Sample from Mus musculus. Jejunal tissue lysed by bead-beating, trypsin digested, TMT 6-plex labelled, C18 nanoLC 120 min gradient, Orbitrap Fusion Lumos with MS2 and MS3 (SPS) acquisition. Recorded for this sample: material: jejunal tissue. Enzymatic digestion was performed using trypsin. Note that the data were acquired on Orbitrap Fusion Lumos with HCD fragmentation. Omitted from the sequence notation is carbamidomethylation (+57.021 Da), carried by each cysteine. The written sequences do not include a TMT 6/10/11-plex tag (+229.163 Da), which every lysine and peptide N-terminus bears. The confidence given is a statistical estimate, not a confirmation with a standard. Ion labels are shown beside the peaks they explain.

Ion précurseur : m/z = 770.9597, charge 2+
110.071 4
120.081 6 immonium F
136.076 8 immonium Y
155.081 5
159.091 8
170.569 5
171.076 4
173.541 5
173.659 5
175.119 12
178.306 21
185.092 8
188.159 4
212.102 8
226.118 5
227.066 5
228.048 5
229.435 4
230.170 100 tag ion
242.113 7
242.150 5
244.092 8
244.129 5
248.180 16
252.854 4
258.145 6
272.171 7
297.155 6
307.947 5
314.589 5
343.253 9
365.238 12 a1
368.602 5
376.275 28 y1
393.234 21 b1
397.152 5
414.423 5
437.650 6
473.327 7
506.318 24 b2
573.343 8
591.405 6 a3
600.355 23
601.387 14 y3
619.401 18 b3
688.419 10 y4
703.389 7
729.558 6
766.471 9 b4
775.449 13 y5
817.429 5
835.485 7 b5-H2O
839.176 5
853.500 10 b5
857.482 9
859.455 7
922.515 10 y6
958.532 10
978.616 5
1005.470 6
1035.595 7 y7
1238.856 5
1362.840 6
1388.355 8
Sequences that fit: {"YLLFSSPQK": "99%"}
Elemental formula: C68[13C]8H119N13[15N]2O18 | Theoretical neutral mass: 1539.9067 Da | Precursor mass error: -1.2 ppm | Explained intensity: 48% | Cleavages seen: 7 of 8 | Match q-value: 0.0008 | Protein: Diamine oxidase [copper-containing] (Aoc1, Q8JZQ5) | Species: Mus musculus | Neutral mass: 1539.905 Da | Residues the ladder does not order: P7-Q8